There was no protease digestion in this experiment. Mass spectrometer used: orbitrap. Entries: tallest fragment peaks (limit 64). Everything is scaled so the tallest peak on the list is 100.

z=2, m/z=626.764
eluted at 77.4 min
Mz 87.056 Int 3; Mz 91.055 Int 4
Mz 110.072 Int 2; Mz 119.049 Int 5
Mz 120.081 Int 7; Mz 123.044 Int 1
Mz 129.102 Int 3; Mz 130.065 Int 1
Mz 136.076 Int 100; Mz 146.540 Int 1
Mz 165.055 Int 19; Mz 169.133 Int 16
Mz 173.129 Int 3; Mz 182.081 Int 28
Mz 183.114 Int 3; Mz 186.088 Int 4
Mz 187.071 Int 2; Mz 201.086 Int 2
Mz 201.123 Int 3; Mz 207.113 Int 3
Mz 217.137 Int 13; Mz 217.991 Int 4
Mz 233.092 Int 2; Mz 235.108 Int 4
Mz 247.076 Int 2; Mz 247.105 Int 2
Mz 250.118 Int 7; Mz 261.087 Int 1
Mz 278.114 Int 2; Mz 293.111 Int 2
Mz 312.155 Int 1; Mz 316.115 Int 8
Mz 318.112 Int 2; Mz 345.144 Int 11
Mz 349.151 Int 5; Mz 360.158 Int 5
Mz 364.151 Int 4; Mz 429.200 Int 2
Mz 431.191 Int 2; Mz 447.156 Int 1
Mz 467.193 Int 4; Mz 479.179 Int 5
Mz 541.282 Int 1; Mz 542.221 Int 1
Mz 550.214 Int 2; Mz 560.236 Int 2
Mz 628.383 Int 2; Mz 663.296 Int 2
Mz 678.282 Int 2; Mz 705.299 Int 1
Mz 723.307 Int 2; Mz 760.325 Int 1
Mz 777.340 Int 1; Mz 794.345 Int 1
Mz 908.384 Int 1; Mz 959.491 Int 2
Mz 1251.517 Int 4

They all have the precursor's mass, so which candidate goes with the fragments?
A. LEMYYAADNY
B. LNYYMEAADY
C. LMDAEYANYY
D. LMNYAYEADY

Select C (LMDAEYANYY).

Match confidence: 99%
Labelled peaks: 87.056 N immonium, 136.076 Y immonium, 182.081 y1+, 186.088 int AN, 187.071 int DA, 201.086 int AE, 207.113 int YA-CO, 217.137 a2+, 235.108 int YA, 247.076 int MD, 250.118 int NY-CO, 278.114 int NY, 293.111 int EY, 316.115 int DAE, 318.112 int MDA, 345.144 y2+, 349.151 int YAN, 360.158 b3+, 364.151 int AEY, 431.191 b4+, 447.156 int MDAE, 479.179 int DAEY, 542.221 b5-H2O+, 560.236 b5+, 705.299 b6-H2O+, 723.307 b6+, 794.345 b7+, 908.384 b8+